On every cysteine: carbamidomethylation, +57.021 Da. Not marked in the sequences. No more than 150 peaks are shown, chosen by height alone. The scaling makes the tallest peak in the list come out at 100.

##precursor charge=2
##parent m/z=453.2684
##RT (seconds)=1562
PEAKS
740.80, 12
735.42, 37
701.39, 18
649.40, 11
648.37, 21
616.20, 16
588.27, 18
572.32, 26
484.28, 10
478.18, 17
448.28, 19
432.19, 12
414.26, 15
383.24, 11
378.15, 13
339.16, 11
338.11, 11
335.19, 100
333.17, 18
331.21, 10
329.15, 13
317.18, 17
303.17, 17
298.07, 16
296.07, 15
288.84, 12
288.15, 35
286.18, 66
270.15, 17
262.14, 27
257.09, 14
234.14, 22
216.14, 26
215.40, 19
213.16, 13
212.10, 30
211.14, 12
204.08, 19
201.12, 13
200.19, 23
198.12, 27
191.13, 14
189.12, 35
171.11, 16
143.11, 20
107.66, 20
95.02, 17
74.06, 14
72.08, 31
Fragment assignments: 234.14 y2, 335.19 y3, 448.28 y4, 735.42 y7, 171.11 b2, 216.14 y2-H2O, 317.18 y3-H2O, 72.08 V immonium
Peptide call: AVSTVLTSK (prob. 0.95)
Elemental formula: C39H72N10O14
Intensity explained: 26%
Cleavages seen: 4 of 8
Observed mass: 904.522 Da
Cleavage: one end was not made by the enzyme
Stretches of unproven order: A1-V2, S3-V5, S8-K9

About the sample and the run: Conditions of this sample: extract: tryptic peptide digest. The proteins had been digested by trypsin. The data come from timsTOF HT.